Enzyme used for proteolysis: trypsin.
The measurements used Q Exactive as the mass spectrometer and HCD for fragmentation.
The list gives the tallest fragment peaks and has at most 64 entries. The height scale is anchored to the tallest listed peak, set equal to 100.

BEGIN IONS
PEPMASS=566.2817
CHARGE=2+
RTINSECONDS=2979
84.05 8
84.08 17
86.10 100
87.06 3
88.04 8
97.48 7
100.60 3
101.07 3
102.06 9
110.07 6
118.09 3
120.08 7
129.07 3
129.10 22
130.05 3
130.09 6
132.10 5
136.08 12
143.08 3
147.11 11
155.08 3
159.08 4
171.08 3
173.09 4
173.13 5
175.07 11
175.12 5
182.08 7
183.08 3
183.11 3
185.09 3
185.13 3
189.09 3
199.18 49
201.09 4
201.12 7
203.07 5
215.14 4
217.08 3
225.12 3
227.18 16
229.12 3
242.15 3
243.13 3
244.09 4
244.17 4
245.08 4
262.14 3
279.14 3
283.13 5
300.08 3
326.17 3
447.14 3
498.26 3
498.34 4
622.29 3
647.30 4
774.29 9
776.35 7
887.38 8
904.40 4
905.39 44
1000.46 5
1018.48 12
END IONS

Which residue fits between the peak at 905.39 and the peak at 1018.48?
They sit 113.09 apart, and that matches leucine or isoleucine (L/I) (residue mass 113.08).

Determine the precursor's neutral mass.
Using (m/z − 1.00728) × 2, the mass is 1130.549 Da.

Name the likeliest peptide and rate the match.
IIEEREDDL 0.99

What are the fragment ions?
84.05	Imm-E-H2O
86.10	Imm-L/I
88.04	Imm-D
102.06	Imm-E
132.10	y1
199.18	a2
215.14	int(IE-CO)
217.08	int(ED-CO)
225.12	int(IE-H2O)
227.18	b2
229.12	y2-H2O
243.13	int(IE)
245.08	int(ED)
647.30	y5
776.35	y6
887.38	y7-H2O
905.39	y7
1000.46	b8
1018.48	y8